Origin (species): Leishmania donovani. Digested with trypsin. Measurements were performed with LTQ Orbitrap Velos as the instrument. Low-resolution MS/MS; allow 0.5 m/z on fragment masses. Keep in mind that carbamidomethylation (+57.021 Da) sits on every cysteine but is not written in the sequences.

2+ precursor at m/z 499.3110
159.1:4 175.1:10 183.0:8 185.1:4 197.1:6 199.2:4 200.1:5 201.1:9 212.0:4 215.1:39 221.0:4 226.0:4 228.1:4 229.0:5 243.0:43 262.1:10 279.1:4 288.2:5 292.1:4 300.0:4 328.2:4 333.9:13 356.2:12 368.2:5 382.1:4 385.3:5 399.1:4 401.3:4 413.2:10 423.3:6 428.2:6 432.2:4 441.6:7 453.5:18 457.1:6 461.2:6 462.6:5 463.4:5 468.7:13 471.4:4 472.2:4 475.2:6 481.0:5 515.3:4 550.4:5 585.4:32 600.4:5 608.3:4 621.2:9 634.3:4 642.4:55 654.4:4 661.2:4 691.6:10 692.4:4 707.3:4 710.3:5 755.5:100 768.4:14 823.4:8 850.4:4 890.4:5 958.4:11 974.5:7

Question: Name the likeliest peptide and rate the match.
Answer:
  LELGPSLIR, near certain, 99%

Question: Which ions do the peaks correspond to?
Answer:
175.1: y1
215.1: a2
243.0: b2
288.2: y2
328.2: a3
356.2: b3
385.3: a4
401.3: y3
413.2: b4
585.4: y5
642.4: y6
755.5: y7